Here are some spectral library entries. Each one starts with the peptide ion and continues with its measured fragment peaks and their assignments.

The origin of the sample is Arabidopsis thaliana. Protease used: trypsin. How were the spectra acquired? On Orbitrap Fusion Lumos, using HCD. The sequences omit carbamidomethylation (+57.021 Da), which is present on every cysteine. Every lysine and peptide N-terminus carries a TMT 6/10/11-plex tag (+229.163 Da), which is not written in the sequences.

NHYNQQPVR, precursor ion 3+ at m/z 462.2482
904.464	8 <y7>
758.379	10 <b4>
752.369	10
741.401	30 <y6>
724.374	11 <y6-NH3>
644.336	10 <b3>
627.358	19 <y5>
616.341	4 <a3>
610.332	13 <y5-NH3>
499.300	11 <y4>
481.273	94 <b2>
464.248	7 <b2-NH3>
453.278	40 <a2>
452.236	4
443.723	12 <b5²⁺>
435.210	10 <b5-NH3²⁺>
429.089	6
388.207	8
379.694	24 <b4²⁺>
371.241	52 <y3>
359.029	39
357.183	5
354.214	19 <y3-NH3>
344.214	57 <b1>
341.019	5
322.672	8 <b3²⁺>
316.219	8 <a1>
308.674	8
274.188	5 <y2>
243.109	4 <internal-NQ>
241.140	20 <b2²⁺>
230.171	9 <intact tag>
227.143	44
218.629	4
197.129	5 <internal-PV>
178.310	5
175.119	31 <y1>
169.134	6 <internal-PV-CO>
136.076	100 <Imm-Y>
110.071	21 <Imm-H>
Assignment confidence: 99%

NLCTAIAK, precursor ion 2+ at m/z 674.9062
1191.686	98
1190.698	65
1189.714	17
1174.656	8
1173.672	8
1119.643	26
1118.680	8
1047.644	8
1005.598	29 <y7>
973.536	26 <b7>
902.499	49 <b6>
892.513	43 <y6>
873.508	10
789.414	54 <b5>
786.477	11
761.421	9 <a5>
732.484	26 <y5>
718.376	27 <b4>
691.439	10
690.381	11 <a4>
666.396	53 <parent-NH3²⁺>
665.903	16 <parent-H2O²⁺>
657.414	11
652.892	9
631.436	32 <y4>
617.329	29 <b3>
589.334	10 <a3>
562.377	11
560.398	24 <y3>
558.346	14
457.298	31 <b2>
447.314	52 <y2>
429.303	23 <a2>
376.277	60 <y1>
344.214	61 <b1>
316.219	12 <y4²⁺>
273.213	9
230.171	100 <intact tag>
178.315	15
178.305	10
Assignment confidence: 99%

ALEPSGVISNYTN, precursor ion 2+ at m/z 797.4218
1197.668	19 <b10>
1179.655	4 <b10-H2O>
1169.673	4 <a10>
1083.624	11 <b9>
1065.614	9 <b9-H2O>
996.592	31 <b8>
968.598	4 <a8>
883.509	100 <b7>
882.509	5
865.499	4 <b7-H2O>
855.515	25 <a7>
784.441	74 <b6>
766.430	6 <b6-H2O>
727.420	11 <b5>
680.870	8
543.335	60 <b3>
542.323	4
515.340	7 <a3>
466.194	4 <internal-SNYT>
449.167	5
442.259	7
414.292	13 <b2>
383.719	14
379.162	8 <y3-H2O>
365.146	8 <internal-SNY>
355.208	4
341.182	5 <internal-PSGV>
301.207	9 <b1>
278.114	4 <internal-NY>
265.119	9 <internal-YT>
250.119	5 <internal-NY-CO>
237.123	6 <internal-YT-CO>
234.109	20 <y2>
230.170	5 <intact tag>
217.082	9 <y2-NH3>
216.098	4 <y2-H2O>
202.082	11 <internal-SN>
178.307	10
136.076	19 <Imm-Y>
133.061	11 <y1>
Assignment confidence: 99%

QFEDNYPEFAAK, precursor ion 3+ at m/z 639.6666
1252.564	9 <b8>
1026.472	49 <b6>
1009.453	4 <b6-NH3>
1008.461	2 <b6-H2O>
998.478	30 <a6>
982.472	3
981.454	2
891.514	41 <y6>
863.409	100 <b5>
862.409	5
855.491	2
846.388	3 <b5-NH3>
835.415	11 <a5>
794.461	21 <y5>
776.450	7 <y5-H2O>
749.367	39 <b4>
665.419	52 <y4>
664.416	3
634.340	16 <b3>
518.351	51 <y3>
513.741	8
505.298	13 <b2>
447.313	58 <y2>
446.311	2
446.261	9 <y6²⁺>
445.208	3 <internal-PEFA>
437.255	3 <y6-H2O²⁺>
376.276	31 <y1>
374.172	9 <internal-PEF>
358.229	13 <b1>
346.177	3
230.170	10 <intact tag>
230.077	2 <internal-DN>
227.103	37 <internal-PE>
219.113	3 <internal-FA>
199.108	18 <internal-PE-CO>
191.118	4 <internal-FA-CO>
178.313	9
136.076	51 <Imm-Y>
120.081	18 <Imm-F>
Assignment confidence: 99%